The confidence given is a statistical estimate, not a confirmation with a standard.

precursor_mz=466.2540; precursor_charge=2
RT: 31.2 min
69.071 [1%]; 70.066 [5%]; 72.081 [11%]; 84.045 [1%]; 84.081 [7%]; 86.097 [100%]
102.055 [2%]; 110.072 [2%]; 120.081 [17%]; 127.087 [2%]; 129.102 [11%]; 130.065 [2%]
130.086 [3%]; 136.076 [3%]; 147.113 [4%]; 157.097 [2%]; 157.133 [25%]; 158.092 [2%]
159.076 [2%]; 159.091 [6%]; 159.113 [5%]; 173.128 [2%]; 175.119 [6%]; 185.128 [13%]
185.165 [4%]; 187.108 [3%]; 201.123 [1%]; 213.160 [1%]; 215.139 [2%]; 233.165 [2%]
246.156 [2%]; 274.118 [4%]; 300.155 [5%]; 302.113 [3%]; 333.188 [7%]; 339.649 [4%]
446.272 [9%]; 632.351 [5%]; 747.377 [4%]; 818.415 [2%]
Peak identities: 86.10 = imm L/I, 157.13 = a_2, 158.09 = y_1-NH3, 159.08 = int(SA), 159.09 = imm W, 173.13 = int(LS-CO), 175.12 = y_1, 185.13 = b_2, 201.12 = int(LS), 246.16 = y_2, 274.12 = int(DW-CO), 300.16 = b_3, 302.11 = int(DW), 333.19 = y_3, 446.27 = y_4, 632.35 = y_5, 747.38 = y_6, 818.42 = y_7
Top candidate: LADWLSAR, probability 99%
Mods: none
Elemental formula: C42H66N12O12
Monoisotopic mass: 930.4923 Da
Mass error: +1.2 ppm
Share of listed intensity explained: 68%
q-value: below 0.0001
Protein match: ATP-dependent RNA helicase DeaD (deaD, B6ER63)
Observed mass: 930.493 Da

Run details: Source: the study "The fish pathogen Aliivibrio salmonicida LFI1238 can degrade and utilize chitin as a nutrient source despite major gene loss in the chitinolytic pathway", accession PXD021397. The biological source of the sample is Aliivibrio salmonicida LFI1238. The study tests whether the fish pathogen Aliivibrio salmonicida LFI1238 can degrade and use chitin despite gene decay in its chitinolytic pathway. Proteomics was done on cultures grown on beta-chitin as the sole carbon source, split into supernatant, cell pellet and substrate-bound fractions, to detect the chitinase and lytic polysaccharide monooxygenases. Recorded for this sample: strain: LFI1238; medium: minimal medium with 1% beta-chitin as sole carbon source; time: mid-exponential phase. The protein sample was treated with trypsin for digestion. Spectra from Q Exactive, fragmentation method HCD.